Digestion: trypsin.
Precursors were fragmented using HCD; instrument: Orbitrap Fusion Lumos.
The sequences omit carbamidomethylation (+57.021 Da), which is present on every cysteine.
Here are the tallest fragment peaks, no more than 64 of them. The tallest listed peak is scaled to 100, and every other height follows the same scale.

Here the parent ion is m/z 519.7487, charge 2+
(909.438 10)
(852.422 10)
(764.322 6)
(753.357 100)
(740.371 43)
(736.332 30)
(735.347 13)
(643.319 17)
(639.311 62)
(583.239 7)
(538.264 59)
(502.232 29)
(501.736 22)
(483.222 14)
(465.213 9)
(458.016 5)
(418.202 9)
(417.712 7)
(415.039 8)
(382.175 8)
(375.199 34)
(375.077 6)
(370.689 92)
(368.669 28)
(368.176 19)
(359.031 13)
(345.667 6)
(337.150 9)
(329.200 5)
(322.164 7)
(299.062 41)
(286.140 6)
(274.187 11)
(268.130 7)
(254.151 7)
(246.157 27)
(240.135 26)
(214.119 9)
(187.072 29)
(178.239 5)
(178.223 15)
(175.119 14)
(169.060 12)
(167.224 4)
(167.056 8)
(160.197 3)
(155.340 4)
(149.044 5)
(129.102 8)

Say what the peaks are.
175.12 is y1 +R | 246.16 is y2 +A | 375.20 is y3 +E | 538.26 is y4 +Y | 639.31 is y5 +T | 753.36 is y6 +N | 852.42 is y7 +V | 909.44 is y8 +G | 187.07 is b2 +EG | 286.14 is b3 +V | 735.35 is y6-H2O | 736.33 is y6-NH3 | 368.18 is y6-H2O++ | 368.67 is y6-NH3++ | 417.71 is y7-H2O++ | 418.20 is y7-NH3++ | 169.06 is b2-H2O | 268.13 is b3-H2O | 382.18 is b4-H2O | 483.22 is b5-H2O | 214.12 is internal VN

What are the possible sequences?
EGVNTYEAR - 0.99